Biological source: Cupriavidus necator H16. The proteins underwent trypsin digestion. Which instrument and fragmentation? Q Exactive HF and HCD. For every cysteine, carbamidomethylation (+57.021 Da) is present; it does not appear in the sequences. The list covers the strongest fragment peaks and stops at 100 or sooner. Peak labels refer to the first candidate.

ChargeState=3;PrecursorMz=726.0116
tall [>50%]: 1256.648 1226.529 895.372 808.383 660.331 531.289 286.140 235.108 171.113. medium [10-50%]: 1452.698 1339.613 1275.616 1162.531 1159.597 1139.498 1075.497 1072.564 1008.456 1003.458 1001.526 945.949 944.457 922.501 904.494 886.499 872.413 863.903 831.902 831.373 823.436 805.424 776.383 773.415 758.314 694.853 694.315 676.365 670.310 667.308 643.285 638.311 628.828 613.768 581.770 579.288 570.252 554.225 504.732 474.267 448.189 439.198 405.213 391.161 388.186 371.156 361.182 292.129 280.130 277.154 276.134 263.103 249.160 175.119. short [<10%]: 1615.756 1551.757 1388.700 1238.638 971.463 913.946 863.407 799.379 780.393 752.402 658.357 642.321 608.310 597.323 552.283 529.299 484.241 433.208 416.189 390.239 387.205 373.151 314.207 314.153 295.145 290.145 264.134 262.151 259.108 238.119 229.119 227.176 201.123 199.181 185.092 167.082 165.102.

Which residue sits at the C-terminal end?
The residue is arginine (R).

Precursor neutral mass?
By the relation M = (m/z − 1.00728) × 3, M is 2175.013 Da.

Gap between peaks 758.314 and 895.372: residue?
The two peaks differ by 137.058; this matches histidine (H), residue mass 137.059.

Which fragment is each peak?
175.119 y1 +R; 262.151 y2 +S; 643.285 y5 +SFM[+15.9949]; 758.314 y6 +D; 895.372 y7 +H; 448.189 y7^2; 1008.456 y8 +I; 504.732 y8^2; 1139.498 y9 +M; 570.252 y9^2; 1226.529 y10 +S; 613.768 y10^2; 1339.613 y11 +L; 670.310 y11^2; 1452.698 y12 +L; 1615.756 y13 +Y; 808.383 y13^2; 872.413 y14^2 +Q; 945.949 y15^2 +F; 1003.458 y16^2 +D; 171.113 b2 +GI; 286.140 b3 +D; 433.208 b4 +F; 579.288 y5-CH4SO; 694.315 y6-CH4SO; 831.373 y7-CH4SO; 416.189 y7-CH4SO^2; 944.457 y8-CH4SO; 1075.497 y9-CH4SO; 1162.531 y10-CH4SO; 581.770 y10-CH4SO^2; 1275.616 y11-CH4SO; 638.311 y11-CH4SO^2; 1388.700 y12-CH4SO; 1551.757 y13-CH4SO; 776.383 y13-CH4SO^2; 799.379 y13-H2O^2; 863.407 y14-H2O^2; 863.903 y14-NH3^2; 913.946 y15-CH4SO^2; 971.463 y16-CH4SO^2; 405.213 a4; 199.181 internal LL-CO; 201.123 internal LS; 227.176 internal LL; 229.119 internal ID; 235.108 internal SF; 249.160 internal YL-CO; 263.103 internal DF; 264.134 internal QY-CO; 276.134 internal FQ; 277.154 internal YL; 292.129 internal QY; 314.207 internal LLS; 390.239 internal YLL; 391.161 internal DFQ; 439.198 internal FQY; 552.283 internal FQYL; 554.225 internal DFQY

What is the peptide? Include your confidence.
{"GIDFQYLLSMIHDSFM[+15.9949]SR": "99%"}
Probably co-isolated: AVTGSLFFVPSADLLEGLADR/3 at m/z 726.72, with 290.145 y2; 361.182 y3; 474.267 y4; 529.299 b6; 531.289 y5; 660.331 y6; 676.365 b7; 773.415 y7; 823.436 b8; 886.499 y8; 922.501 b9; 1001.526 y9; 1072.564 y10; 1159.597 y11; 1256.648 y12